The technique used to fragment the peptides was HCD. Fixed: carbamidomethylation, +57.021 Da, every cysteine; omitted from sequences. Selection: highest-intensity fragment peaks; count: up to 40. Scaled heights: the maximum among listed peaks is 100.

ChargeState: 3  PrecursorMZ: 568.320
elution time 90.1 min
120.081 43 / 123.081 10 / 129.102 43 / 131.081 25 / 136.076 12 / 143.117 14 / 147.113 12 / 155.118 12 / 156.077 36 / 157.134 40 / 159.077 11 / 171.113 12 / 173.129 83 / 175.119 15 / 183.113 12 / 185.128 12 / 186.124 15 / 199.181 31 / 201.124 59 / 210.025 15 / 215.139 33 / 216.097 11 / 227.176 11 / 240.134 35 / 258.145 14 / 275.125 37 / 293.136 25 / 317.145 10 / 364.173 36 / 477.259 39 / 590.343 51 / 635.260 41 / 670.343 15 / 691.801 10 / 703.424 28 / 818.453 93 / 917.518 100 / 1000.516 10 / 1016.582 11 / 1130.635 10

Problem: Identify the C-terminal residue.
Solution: Histidine (H)

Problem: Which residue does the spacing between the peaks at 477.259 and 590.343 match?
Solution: The gap comes to 113.084. The residue that fits is leucine or isoleucine (L/I), residue mass 113.084.

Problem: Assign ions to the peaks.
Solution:
y1 +H: 156.077
y2 +H: 293.136
y3 +A: 364.173
y4 +L: 477.259
y5 +I: 590.343
y6 +I: 703.424
y7 +D: 818.453
y8 +V: 917.518
y9 +V: 1016.582
y10 +N: 1130.635
b2 +LS: 201.124
b3 +G: 258.145
b10: 1000.516
y2-H2O: 275.125
b2-H2O: 183.113
b3-H2O: 240.134
b7-NH3: 670.343
a2: 173.129
internal GL-CO: 143.117
internal LA-CO: 157.134
internal GL: 171.113
internal LA: 185.128
internal II-CO: 199.181
internal LT: 215.139
internal TN: 216.097
internal II: 227.176
internal TTN: 317.145

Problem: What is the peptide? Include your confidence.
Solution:
1) LSGLTTNVVDIILAHH	secure, 99%

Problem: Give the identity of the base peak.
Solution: That peak, m/z 917.518, is y8: the last 8 residues (VDIILAHH), charge 1+.